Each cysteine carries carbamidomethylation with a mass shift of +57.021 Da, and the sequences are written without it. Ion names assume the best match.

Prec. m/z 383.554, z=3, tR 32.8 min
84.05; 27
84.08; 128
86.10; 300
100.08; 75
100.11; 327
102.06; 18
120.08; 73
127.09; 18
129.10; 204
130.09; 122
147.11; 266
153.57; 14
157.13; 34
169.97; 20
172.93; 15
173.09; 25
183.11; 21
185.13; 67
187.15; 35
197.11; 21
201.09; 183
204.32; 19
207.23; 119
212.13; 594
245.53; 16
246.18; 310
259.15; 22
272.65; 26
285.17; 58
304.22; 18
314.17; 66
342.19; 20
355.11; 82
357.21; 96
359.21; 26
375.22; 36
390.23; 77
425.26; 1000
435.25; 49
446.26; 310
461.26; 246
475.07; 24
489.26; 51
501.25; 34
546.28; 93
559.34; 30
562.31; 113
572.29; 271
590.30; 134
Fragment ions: 147.11 (y1 +K), 246.18 (y2 +V), 375.22 (y3 +E), 446.26 (y4 +A), 559.34 (y5 +L), 285.17 (b3 +AGR), 342.19 (b4 +G), 489.26 (b5 +F), 590.30 (b6 +T), 129.10 (y1-H2O), 130.09 (y1-NH3), 357.21 (y3-H2O), 572.29 (b6-H2O), 461.26 (a5), 562.31 (a6), 314.17 (internal LAE), 84.05 (immonium E-H2O), 84.08 (immonium K-NH3), 86.10 (immonium L/I), 102.06 (immonium E), 120.08 (immonium F)
Proposed sequence: AGRGFTLAEVK, probability 0.99
PTMs: none
Theoretical neutral mass: 1147.6350 Da
Share of listed intensity explained: 49%
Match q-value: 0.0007
Measured neutral mass: 1147.640 Da
Stretches of unproven order: A1-R3

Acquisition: This one is from Saccharomyces cerevisiae. Sample conditions: strain: S288C (BY4741); material: cells; extract: anti-MYC immunoprecipitate. The digest was prepared with trypsin. Run on Q Exactive HF.